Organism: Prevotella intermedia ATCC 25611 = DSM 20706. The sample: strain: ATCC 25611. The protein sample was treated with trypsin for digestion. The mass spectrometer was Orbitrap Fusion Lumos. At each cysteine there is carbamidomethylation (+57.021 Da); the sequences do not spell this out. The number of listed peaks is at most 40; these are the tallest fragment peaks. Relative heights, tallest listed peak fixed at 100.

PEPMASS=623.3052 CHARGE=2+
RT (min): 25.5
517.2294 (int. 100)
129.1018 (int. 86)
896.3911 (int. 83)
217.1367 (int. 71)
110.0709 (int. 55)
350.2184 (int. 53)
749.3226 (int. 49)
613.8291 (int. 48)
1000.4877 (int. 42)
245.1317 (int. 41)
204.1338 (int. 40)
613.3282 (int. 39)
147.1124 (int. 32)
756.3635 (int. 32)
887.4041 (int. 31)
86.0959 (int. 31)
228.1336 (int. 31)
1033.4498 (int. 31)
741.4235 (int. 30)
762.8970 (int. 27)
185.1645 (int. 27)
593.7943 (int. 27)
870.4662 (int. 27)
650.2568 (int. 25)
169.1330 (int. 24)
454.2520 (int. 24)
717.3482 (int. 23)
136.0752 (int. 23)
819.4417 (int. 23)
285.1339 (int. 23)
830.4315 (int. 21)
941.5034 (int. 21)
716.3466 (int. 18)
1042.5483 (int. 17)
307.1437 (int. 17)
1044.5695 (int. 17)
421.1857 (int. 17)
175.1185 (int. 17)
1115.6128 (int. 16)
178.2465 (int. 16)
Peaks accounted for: 86.10 L/I immonium; 110.07 H immonium; 129.10 y1-H2O; 147.11 y1; 185.16 a2; 307.14 y2; 350.22 b3; 421.19 y3; 517.23 y8²⁺; 650.26 y5; 749.32 y6; 896.39 y7; 1033.45 y8
Ranked matches:
  VLHFVNDNCK: secure, 99%
PTMs: only the fixed ones
Molecular formula: C54H84N16O16S
Matched intensity: 44%
Bond coverage: 7 of 9
Residues whose order the peaks leave open: V1-L2, N6-D7
Further peaks fit a co-eluting peptide: SRGVIIDEATGK (2+), giving 204.13 y2; 741.42 b7; 870.47 b8; 941.50 b9; 1042.55 b10